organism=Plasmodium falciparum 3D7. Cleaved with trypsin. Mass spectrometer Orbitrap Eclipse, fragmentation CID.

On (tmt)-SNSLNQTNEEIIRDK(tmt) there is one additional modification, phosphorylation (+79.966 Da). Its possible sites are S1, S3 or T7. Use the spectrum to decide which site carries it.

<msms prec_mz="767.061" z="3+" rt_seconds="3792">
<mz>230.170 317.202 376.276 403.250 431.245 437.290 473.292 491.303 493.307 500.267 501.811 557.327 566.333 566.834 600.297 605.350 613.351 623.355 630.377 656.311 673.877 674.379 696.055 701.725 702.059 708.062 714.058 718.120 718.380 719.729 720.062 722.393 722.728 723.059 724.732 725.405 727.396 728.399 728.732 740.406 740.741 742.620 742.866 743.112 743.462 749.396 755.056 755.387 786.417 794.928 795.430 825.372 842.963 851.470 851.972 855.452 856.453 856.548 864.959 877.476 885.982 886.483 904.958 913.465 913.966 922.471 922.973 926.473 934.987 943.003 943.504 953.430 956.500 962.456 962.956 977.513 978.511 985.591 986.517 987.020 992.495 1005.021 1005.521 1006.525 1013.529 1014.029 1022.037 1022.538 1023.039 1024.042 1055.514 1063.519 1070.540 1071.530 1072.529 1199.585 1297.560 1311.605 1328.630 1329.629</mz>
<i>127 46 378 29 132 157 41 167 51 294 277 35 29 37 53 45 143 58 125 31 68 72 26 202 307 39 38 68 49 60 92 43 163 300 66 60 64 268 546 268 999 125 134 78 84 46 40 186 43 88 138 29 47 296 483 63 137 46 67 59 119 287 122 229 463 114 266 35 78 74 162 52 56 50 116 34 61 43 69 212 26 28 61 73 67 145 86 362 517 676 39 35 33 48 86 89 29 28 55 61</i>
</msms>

The site is S3, and the peptide is written (tmt)-SNS(ph)LNQTNEEIIRDK(tmt). b1 at 317.202 and b2 at 431.245 will fit S3 but will not fit S1. Looking at y9²⁺ at 673.877, y11²⁺ at 794.928 and y12²⁺ at 851.470, the match is with S3, not with T7.

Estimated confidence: secure
Annotated peaks: 376.28: y1 | 491.30: y2 | 437.29: y5²⁺ | 501.81: y6²⁺ | 566.33: y7²⁺ | 623.36: y8²⁺ | 673.88: y9²⁺ | 794.93: y11²⁺ | 851.47: y12²⁺ | 317.20: b1 | 431.25: b2 | 825.37: b5 | 953.43: b6 | 1297.56: b9 | 962.46: b14²⁺ | 473.29: y2-H2O | 630.38: y3-NH3 | 743.46: y4-NH3 | 856.55: y5-NH3 | 985.59: y6-NH3 | 557.33: y7-H2O²⁺ | 786.42: y11-NH3²⁺ | 842.96: y12-NH3²⁺ | 885.98: y13-H3PO4²⁺ | 943.00: y14-H3PO4²⁺ | 500.27: b3-H3PO4 | 613.35: b4-H3PO4 | 727.40: b5-H3PO4 | 855.45: b6-H3PO4 | 956.50: b7-H3PO4 | 1070.54: b8-H3PO4 | 1199.59: b9-H3PO4 | 1328.63: b10-H3PO4 | 913.47: b14-H3PO4²⁺ | 403.25: a2 | 230.17: whole tag | 566.83: y7²⁺ iso1 | 674.38: y9²⁺ iso1 | 795.43: y11²⁺ iso1 | 851.97: y12²⁺ iso1 | 913.97: b14-H3PO4²⁺ iso1 | 943.50: y14-H3PO4²⁺ iso1 | 1329.63: b10-H3PO4 iso1